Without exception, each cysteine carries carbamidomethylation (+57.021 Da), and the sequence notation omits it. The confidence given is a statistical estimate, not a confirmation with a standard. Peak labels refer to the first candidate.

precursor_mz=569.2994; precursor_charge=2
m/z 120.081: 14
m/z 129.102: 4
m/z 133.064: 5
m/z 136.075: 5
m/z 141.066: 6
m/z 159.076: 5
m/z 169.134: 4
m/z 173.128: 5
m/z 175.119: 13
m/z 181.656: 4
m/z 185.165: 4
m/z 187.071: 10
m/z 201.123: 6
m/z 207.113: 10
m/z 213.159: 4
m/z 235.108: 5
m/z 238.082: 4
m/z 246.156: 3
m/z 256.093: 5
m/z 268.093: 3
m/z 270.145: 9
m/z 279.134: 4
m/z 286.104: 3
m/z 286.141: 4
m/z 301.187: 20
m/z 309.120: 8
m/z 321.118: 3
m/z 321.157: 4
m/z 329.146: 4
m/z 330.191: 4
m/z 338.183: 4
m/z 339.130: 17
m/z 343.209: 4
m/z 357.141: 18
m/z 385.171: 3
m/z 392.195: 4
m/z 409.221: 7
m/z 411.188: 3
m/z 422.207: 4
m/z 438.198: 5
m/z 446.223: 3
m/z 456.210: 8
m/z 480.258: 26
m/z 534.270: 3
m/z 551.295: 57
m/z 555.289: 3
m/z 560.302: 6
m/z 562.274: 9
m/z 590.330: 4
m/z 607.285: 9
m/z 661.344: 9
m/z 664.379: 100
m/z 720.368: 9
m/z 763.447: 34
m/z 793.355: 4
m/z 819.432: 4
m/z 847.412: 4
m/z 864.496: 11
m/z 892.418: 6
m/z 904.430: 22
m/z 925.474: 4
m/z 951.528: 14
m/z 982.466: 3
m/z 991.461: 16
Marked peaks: y1 +R = 175.119; y2 +Y = 338.183; y3 +A = 409.221; y4 +A = 480.258; y5 +A = 551.295; y6 +L = 664.379; y7 +V = 763.447; y8 +T = 864.496; y9 +S = 951.528; b2 +AD = 187.071; y2-NH3 = 321.157; y3-NH3 = 392.195; y5-NH3 = 534.270; b3-H2O = 256.093; b4-H2O = 357.141; b5-H2O = 456.210; a2 = 159.076; int TV-CO = 173.128; int VL-CO = 185.165; int TV = 201.123; int VL = 213.159; imm. Y = 136.075
Interpretation: ADSTVLAAAYR (confident)
Modified residues: none | Calculated mass: 1136.5826 Da | Error: +1.5 ppm | Explained intensity: 56% | Backbone bonds with an ion: 9 of 10 | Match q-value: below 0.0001 | Protein match: Conserved protein (Rv1126c, O06578) | Location: 72-82 | Taxon: Mycobacterium tuberculosis | Observed mass: 1136.584 Da | Order taken from the database: A1-D2
Probably co-isolated: FSGGEVSWNR (2+), giving b2 = 235.108; y4 = 562.274; y5 = 661.344; y7 = 847.412; y8 = 904.430; y9 = 991.461

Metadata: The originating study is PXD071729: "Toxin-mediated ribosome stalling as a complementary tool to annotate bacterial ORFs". Taxon: Mycobacterium tuberculosis H37Rv. Protein cleavage by trypsin. Mass spectrometer: Orbitrap Eclipse.